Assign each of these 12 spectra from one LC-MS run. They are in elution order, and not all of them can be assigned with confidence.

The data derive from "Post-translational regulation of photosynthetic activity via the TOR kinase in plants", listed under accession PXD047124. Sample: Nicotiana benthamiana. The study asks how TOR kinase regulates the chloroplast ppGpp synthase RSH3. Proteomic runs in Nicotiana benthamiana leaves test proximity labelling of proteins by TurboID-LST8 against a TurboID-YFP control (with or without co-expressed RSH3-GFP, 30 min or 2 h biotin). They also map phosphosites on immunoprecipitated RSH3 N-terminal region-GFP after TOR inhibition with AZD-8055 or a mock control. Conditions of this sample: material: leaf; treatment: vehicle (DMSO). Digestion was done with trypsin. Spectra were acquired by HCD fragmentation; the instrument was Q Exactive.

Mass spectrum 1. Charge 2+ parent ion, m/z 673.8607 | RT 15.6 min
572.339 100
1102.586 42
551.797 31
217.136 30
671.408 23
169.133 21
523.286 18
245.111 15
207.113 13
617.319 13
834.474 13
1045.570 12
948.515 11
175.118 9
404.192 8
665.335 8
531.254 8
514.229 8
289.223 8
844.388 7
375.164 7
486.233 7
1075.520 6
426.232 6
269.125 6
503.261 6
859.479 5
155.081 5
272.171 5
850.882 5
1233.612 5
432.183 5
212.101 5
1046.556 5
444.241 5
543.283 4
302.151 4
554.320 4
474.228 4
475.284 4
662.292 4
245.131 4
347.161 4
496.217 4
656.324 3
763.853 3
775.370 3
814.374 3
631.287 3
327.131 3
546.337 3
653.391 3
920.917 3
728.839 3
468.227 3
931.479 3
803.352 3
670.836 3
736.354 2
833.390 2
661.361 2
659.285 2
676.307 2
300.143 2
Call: IMGPNYVPGEK(+14.02)K
Reliability: 80%
Lower-ranked matches: IMGPNYVPGEKK(+14.02) 5%; none of these 15%
Peak assignments, taking the likeliest candidate:
mz,ion
289.223,y(2) +K(+14.02)K
475.284,y(4) +GE
572.339,y(5) +P
671.408,y(6) +V
834.474,y(7) +Y
948.515,y(8) +N
1045.570,y(9) +P
523.286,y(9)^2
1102.586,y(10) +G
551.797,y(10)^2
1233.612,y(11) +M
617.319,y(11)^2
245.131,b(2) +IM
302.151,b(3) +G
676.307,b(6) +PNY
775.370,b(7) +V
554.320,y(5)-H2O
653.391,y(6)-H2O
931.479,y(8)-NH3
543.283,y(10)-NH3^2
496.217,b(5)-NH3
659.285,b(6)-NH3
217.136,a(2)
665.335,precursor-NH3^2
155.081,internal-GP
212.101,internal-PN
269.125,internal-GPN
375.164,internal-PNY
426.232,internal-PGEK(+14.02)

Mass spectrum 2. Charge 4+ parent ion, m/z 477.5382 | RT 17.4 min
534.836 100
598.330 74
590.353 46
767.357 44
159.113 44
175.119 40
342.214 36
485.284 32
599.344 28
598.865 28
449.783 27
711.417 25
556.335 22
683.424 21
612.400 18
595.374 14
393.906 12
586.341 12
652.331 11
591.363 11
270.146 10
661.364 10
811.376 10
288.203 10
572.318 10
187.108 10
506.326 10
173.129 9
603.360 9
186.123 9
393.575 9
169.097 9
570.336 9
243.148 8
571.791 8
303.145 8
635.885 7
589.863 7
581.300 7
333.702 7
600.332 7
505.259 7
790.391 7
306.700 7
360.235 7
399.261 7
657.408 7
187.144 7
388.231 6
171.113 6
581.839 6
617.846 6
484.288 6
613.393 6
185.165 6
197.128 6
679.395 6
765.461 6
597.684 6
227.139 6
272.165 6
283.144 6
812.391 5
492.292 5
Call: VLRDNIQGITK(+57.02)PAIRR
Reliability: 90%
Mods: carbamidomethylation on K11 | Matched intensity: 49% | Cleavages seen: 10 of 15 | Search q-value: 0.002 | Residues whose order the peaks leave open: L2-D4, P12-R15
Peak assignments:
mz,ion
175.119,y(1) +R
612.400,y(5)
306.700,y(5)^2
399.261,y(6)^2 +K(+57.02)
449.783,y(7)^2 +T
506.326,y(8)^2 +I
534.836,y(9)^2 +G
598.865,y(10)^2 +Q
603.360,y(15)^3
484.288,b(4)
598.330,b(5) +N
711.417,b(6) +I
595.374,y(5)-NH3
589.863,y(10)-H2O^2
590.353,y(10)-NH3^2
581.300,b(5)-NH3
185.165,a(2)
570.336,a(5)
683.424,a(6)
169.097,internal-PA
171.113,internal-GI

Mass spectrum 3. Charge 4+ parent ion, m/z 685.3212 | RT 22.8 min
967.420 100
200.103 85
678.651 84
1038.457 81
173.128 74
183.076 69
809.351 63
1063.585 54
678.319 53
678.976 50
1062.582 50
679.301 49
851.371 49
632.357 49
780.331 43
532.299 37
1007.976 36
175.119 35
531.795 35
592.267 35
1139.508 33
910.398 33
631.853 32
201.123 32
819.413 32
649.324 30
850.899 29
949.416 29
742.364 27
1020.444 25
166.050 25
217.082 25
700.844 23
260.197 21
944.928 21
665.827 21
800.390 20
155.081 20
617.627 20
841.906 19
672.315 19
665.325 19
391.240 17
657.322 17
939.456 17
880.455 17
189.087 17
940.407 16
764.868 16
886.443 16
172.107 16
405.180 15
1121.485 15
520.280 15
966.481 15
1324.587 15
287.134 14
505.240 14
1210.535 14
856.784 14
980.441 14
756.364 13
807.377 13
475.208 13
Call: unidentified

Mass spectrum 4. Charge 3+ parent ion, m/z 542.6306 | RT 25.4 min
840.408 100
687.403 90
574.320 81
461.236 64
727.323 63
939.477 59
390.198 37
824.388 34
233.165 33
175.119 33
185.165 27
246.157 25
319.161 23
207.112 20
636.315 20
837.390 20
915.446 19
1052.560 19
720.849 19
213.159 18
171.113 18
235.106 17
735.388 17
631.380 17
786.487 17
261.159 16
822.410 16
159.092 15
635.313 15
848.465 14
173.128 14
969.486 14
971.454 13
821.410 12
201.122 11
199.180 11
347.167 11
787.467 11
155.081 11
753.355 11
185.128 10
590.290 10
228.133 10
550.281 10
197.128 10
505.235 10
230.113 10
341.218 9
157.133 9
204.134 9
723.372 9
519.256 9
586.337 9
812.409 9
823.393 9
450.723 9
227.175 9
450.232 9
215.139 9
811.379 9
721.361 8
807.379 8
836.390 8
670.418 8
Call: KPAEDGQ(+0.98)LVILAAGDK
Reliability: 85%
Lower-ranked matches: none of these 15%
Mods: deamidation on Q7 | Matched intensity: 48% | Cleavages seen: 7 of 15 | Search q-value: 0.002 | Residues whose order the peaks leave open: K1-Q7, G14-K16
Peak assignments:
mz,ion
319.161,y(3) +GDK
390.198,y(4) +A
461.236,y(5) +A
574.320,y(6) +L
687.403,y(7) +I
727.323,b(7)
840.408,b(8) +L
939.477,b(9) +V
1052.560,b(10) +I
812.409,a(8)
157.133,internal-LA-CO
185.128,internal-LA
185.165,internal-LV-CO
199.180,internal-IL-CO
213.159,internal-LV
227.175,internal-IL

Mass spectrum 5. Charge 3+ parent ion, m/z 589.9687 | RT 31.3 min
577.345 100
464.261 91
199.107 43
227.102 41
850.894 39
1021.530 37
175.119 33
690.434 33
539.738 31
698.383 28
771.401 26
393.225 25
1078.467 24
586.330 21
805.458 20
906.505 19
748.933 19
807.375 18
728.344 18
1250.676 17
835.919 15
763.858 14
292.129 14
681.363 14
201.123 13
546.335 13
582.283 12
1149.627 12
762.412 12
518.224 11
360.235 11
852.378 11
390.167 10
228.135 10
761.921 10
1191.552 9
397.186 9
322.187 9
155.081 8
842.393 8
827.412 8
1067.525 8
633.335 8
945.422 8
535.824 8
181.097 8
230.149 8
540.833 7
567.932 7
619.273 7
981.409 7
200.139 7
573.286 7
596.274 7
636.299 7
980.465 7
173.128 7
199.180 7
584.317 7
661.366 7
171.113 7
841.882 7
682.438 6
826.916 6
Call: PEYQTKDTDILAAFR
Reliability: 99%
Mods: none | Matched intensity: 63% | Cleavages seen: 14 of 14 | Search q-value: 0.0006 | Residues whose order the peaks leave open: none
Peak assignments:
mz,ion
175.119,y(1) +R
322.187,y(2) +F
393.225,y(3) +A
464.261,y(4) +A
577.345,y(5) +L
690.434,y(6) +I
805.458,y(7) +D
906.505,y(8) +T
1021.530,y(9) +D
1149.627,y(10) +K
1250.676,y(11) +T
771.401,y(13)^2 +YQ
835.919,y(14)^2 +E
227.102,b(2) +PE
390.167,b(3) +Y
518.224,b(4) +Q
619.273,b(5) +T
1078.467,b(9)
539.738,b(9)^2
1191.552,b(10) +I
596.274,b(10)^2
681.363,y(12)-NH3^2
826.916,y(14)-H2O^2
827.412,y(14)-NH3^2
945.422,b(8)-H2O
199.107,a(2)
230.149,internal-TK
292.129,internal-YQ

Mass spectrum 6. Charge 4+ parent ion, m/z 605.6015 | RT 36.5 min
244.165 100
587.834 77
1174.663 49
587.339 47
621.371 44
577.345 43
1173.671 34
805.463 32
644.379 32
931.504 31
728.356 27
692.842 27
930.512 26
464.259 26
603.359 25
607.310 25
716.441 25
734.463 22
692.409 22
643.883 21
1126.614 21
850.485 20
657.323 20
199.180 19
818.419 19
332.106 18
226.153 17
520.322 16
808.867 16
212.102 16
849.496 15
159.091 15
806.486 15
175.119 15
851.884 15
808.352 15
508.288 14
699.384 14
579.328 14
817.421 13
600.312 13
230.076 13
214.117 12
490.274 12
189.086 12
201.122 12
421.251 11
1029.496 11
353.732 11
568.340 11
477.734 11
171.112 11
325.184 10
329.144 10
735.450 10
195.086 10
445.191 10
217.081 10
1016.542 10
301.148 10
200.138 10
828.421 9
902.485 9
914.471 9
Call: LLGHVTIANGGVLPN(+0.98)IHQNLLPK
Reliability: 30%
Lower-ranked matches: LLGHVTIAN(+0.98)GGVLPNIHQNLLPK 25%; LLGHVTIANGGVLPNIHQN(+0.98)LLPK 15%; LLGHVTIANGGVLPNIHQ(+0.98)NLLPK 15%; none of these 15%
Peak assignments, taking the likeliest candidate:
mz,ion
244.165,y(2) +PK
849.496,y(7)
1174.663,y(10) +PN(+0.98)I
587.834,y(10)^2
644.379,y(11)^2 +L
421.251,b(4)
520.322,b(5) +V
621.371,b(6) +T
734.463,b(7) +I
226.153,y(2)-H2O
579.328,y(10)-NH3^2
603.359,b(6)-H2O
716.441,b(7)-H2O
1016.542,b(11)-NH3
508.288,b(11)-H2O^2
199.180,a(2)
214.117,internal-GGV

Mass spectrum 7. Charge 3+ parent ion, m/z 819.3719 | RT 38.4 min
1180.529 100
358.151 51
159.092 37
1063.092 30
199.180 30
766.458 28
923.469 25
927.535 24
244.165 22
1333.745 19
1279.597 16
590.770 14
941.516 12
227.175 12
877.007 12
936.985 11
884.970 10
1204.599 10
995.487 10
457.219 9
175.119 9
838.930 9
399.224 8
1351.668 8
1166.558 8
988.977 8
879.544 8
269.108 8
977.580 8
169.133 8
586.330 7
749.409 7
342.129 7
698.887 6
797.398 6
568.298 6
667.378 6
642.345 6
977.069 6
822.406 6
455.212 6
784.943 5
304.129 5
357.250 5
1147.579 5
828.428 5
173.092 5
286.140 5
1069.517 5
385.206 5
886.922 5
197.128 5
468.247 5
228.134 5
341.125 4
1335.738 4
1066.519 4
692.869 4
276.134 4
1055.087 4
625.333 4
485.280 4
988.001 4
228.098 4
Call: FGGDTPYSFMFGPDIC(+57.02)GTQTKK with an M+2 precursor
Reliability: 75%
Lower-ranked matches: none of these 25%
Peak assignments:
mz,ion
822.406,y(7)
468.247,y(8)^2 +I
1147.579,y(10) +PD
1204.599,y(11) +G
1351.668,y(12) +F
988.977,y(17)^2

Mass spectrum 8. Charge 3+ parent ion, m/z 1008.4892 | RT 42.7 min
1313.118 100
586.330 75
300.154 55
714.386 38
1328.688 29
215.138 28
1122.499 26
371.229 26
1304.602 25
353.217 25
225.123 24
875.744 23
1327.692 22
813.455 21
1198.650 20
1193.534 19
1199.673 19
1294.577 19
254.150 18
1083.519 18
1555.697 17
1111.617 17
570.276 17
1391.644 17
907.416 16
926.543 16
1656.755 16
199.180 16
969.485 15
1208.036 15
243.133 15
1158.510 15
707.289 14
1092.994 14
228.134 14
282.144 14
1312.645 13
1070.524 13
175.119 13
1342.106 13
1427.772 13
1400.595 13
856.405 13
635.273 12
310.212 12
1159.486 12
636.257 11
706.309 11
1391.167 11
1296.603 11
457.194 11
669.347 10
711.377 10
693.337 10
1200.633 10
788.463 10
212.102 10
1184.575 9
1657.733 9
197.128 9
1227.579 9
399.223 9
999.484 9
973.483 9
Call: ELGVPIVMHDYLTGGFTAN(+0.98)TSLAHYC(+57.02)R
Reliability: 90%
Mods: deamidation on N19 and carbamidomethylation on C26 | Matched intensity: 44% | Cleavages seen: 14 of 26 | Residues whose order the peaks leave open: E1-L2, P5-I6, H9-L12, G14-F16, N19-L22, H24-C26
Peak assignments:
mz,ion
175.119,y(1) +R
635.273,y(4) +HYC(+57.02)
706.309,y(5) +A
1122.499,y(9)
1193.534,y(10) +A
1294.577,y(11) +T
1555.697,y(14) +GGF
1656.755,y(15) +T
1092.994,y(19)^2
1158.510,y(20)^2 +M
1208.036,y(21)^2 +V
1313.118,y(23)^2 +PI
1391.167,y(25)^2 +GV
243.133,b(2) +EL
300.154,b(3) +G
399.223,b(4) +V
1304.602,y(23)-NH3^2
225.123,b(2)-H2O
282.144,b(3)-H2O
215.138,a(2)
371.229,a(4)
254.150,internal-GVP
310.212,internal-VPI
693.337,internal-PIVMHD

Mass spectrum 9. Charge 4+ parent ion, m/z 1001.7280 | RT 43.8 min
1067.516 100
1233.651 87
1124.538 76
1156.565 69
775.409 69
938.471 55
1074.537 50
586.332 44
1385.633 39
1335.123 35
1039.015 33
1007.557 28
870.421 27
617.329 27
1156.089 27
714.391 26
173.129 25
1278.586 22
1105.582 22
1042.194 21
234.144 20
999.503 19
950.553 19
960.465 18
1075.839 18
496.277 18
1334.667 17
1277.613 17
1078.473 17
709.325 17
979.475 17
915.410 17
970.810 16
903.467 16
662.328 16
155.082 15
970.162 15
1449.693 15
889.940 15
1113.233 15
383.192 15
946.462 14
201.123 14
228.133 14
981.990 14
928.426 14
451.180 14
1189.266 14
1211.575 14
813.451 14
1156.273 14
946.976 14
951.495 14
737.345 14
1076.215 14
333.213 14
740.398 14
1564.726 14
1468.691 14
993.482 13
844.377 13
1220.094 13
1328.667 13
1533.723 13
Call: YRVENLYEGPLDDQYANAIRNC(+57.02)DPEGPLMLYVSK with an M+1 precursor
Reliability: 99%
Mods: carbamidomethylation on C22 | Matched intensity: 61% | Cleavages seen: 20 of 33 | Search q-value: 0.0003 | Residues whose order the peaks leave open: Y1-N5, P10-L11, Q14-Y15, R20-D23, P24-E25, P27-L28, M29-L30, S33-K34
Peak assignments:
mz,ion
234.144,y(2) +SK
333.213,y(3) +V
496.277,y(4) +Y
740.398,y(6) +ML
950.553,y(8) +PL
1007.557,y(9) +G
1233.651,y(11) +PE
617.329,y(11)^2
889.940,y(15)^2
946.462,y(16)^2 +I
981.990,y(17)^2 +A
1039.015,y(18)^2 +N
1074.537,y(19)^2 +A
1220.094,y(21)^2 +QY
1277.613,y(22)^2 +D
1335.123,y(23)^2 +D
960.465,y(25)^3 +PL
1468.691,y(26)^2 +G
979.475,y(26)^3
662.328,b(5)
775.409,b(6) +L
938.471,b(7) +Y
1067.516,b(8) +E
1124.538,b(9) +G
1334.667,b(11) +PL
1449.693,b(12) +D
1564.726,b(13) +D
928.426,b(15)^2 +QY
1385.633,b(23)^2
1211.575,y(21)-NH3^2
155.082,internal-GP
228.133,internal-NL
383.192,internal-GPLD

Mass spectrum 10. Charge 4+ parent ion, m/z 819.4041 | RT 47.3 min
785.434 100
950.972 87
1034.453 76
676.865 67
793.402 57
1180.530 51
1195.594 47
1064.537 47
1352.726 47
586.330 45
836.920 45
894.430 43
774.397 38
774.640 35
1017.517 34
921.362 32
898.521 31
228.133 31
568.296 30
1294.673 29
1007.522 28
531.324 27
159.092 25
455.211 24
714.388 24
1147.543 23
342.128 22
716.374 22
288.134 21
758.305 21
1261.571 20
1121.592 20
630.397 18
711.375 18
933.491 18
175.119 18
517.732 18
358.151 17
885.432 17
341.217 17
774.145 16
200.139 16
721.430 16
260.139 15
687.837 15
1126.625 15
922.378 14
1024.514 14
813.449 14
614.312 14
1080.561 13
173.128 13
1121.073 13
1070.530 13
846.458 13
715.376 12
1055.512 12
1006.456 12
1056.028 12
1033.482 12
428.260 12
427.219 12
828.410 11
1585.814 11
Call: GERN(+0.98)GNEYLINLIDSPGHVDFSSEVTAALR
Reliability: 75%
Lower-ranked matches: GERNGN(+0.98)EYLINLIDSPGHVDFSSEVTAALR 15%
Peak assignments, taking the likeliest candidate:
mz,ion
175.119,y(1) +R
531.324,y(5)
630.397,y(6) +V
846.458,y(8) +SE
933.491,y(9) +S
1080.561,y(10) +F
1195.594,y(11) +D
1294.673,y(12) +V
716.374,y(13)^2 +H
1585.814,y(15) +PG
793.402,y(15)^2
836.920,y(16)^2 +S
894.430,y(17)^2 +D
950.972,y(18)^2 +I
1007.522,y(19)^2 +L
1064.537,y(20)^2 +N
1121.073,y(21)^2 +I
758.305,b(7)
921.362,b(8) +Y
1034.453,b(9) +L
517.732,b(9)^2
1147.543,b(10) +I
1261.571,b(11) +N
687.837,b(12)^2 +L
828.410,y(16)-NH3^2
1055.512,y(20)-H2O^2
1056.028,y(20)-NH3^2
885.432,b(16)-NH3^2
1006.456,a(9)
200.139,internal-IN-CO
228.133,internal-IN
341.217,internal-LIN

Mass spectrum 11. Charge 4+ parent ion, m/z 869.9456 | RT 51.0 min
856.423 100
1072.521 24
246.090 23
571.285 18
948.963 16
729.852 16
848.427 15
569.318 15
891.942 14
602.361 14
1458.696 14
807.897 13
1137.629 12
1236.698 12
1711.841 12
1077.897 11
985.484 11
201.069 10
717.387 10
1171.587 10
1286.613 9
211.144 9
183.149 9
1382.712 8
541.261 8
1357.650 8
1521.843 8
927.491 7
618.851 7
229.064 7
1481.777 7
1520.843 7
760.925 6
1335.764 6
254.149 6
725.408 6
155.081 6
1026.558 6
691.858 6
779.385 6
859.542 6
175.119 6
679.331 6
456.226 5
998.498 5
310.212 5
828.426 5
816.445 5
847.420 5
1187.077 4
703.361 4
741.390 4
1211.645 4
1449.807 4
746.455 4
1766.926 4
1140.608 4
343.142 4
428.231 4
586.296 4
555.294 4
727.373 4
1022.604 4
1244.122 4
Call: MNPLVSVLHLYDVVNAPGVTADVSHMDTGAVVR
Reliability: 75%
Lower-ranked matches: none of these 25%
Peak assignments:
mz,ion
175.119,y(1) +R
602.361,y(6)
717.387,y(7) +D
848.427,y(8) +M
985.484,y(9) +H
1072.521,y(10) +S
1171.587,y(11) +V
586.296,y(11)^2
1286.613,y(12) +D
1357.650,y(13) +A
679.331,y(13)^2
1458.696,y(14) +T
729.852,y(14)^2
779.385,y(15)^2 +V
807.897,y(16)^2 +G
1711.841,y(17) +P
856.423,y(17)^2
571.285,y(17)^3
891.942,y(18)^2 +A
948.963,y(19)^2 +N
998.498,y(20)^2 +V
1187.077,y(23)^2 +YDV
1077.897,y(31)^3
246.090,b(2) +MN
343.142,b(3) +P
456.226,b(4) +L
555.294,b(5) +V
741.390,b(7) +SV
1382.712,b(12)
691.858,b(12)^2
1481.777,b(13) +V
847.420,y(17)-H2O^2
229.064,b(2)-NH3
428.231,a(4)
155.081,internal-PG
183.149,internal-PL-CO
211.144,internal-PL
254.149,internal-PGV
310.212,internal-PLV
541.261,internal-PGVTAD

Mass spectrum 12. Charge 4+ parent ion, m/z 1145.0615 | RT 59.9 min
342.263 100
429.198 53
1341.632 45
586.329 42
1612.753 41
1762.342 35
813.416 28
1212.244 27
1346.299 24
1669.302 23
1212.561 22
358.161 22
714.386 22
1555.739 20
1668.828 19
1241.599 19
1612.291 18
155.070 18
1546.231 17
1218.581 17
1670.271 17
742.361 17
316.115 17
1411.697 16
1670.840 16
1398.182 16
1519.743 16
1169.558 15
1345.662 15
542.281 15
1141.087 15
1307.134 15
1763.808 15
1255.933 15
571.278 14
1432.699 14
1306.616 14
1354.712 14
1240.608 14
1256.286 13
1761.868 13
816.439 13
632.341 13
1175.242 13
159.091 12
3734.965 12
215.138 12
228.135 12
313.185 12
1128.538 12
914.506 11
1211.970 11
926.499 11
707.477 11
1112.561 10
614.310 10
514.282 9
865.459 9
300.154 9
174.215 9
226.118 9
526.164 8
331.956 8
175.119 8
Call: IEDAIEAAIQWLDAN(+0.98)QLAESDEFEDKMKELESVC(+57.02)NPIIAK
Reliability: 65%
Lower-ranked matches: IEDAIEAAIQWLDANQLAESDEFEDKMKELESVC(+57.02)NPIIAK with an M+1 precursor 15%; IEDAIEAAIQWLDANQ(+0.98)LAESDEFEDKMKELESVC(+57.02)NPIIAK 10%
Peak assignments, taking the likeliest candidate:
mz,ion
914.506,y(8)
816.439,y(14)^2
1241.599,y(21)^2
1341.632,y(23)^2 +AE
1398.182,y(24)^2 +L
1519.743,y(26)^2 +N(+0.98)Q
1612.753,y(28)^2 +DA
1669.302,y(29)^2 +L
1762.342,y(30)^2 +W
1175.242,y(30)^3
358.161,b(3) +IED
429.198,b(4) +A
542.281,b(5) +I
742.361,b(7) +EA
926.499,b(9) +AI
1240.608,b(11) +QW
1346.299,b(35)^3
1112.561,y(10)-H2O
1354.712,y(12)-H2O
1546.231,y(27)-H2O^2
215.138,a(2)
300.154,internal-DAI
316.115,internal-EDA
159.091,imm W